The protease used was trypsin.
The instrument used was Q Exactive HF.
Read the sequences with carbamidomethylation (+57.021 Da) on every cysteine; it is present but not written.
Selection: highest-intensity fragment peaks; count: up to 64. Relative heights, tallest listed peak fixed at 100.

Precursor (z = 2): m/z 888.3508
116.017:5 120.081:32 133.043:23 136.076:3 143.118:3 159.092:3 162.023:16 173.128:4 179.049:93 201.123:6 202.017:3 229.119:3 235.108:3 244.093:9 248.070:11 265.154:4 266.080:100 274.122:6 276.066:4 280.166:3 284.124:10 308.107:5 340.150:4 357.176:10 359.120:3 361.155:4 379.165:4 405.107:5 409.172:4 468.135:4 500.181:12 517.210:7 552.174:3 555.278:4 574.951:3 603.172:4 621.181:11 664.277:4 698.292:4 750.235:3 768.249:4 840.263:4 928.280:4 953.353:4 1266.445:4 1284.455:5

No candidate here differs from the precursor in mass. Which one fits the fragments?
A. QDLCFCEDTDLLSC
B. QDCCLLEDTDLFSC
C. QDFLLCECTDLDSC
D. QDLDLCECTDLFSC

A (QDLCFCEDTDLLSC).

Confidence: 99%
Fragment annotation:
mz,ion
120.08,imm(F)
133.04,imm(C(cam))
173.13,internal-LS-CO
179.05,y1
201.12,internal-LS
229.12,internal-DL
244.09,b2
248.07,y2-H2O
266.08,y2
274.12,internal-LC
308.11,internal-CF
340.15,b3-NH3
357.18,b3
361.16,y3-H2O
379.17,y3
405.11,internal-CED
468.14,internal-CFC
500.18,b4-NH3
517.21,b4
552.17,internal-FCED
664.28,b5
953.35,b7
1266.45,b10-H2O
1284.46,b10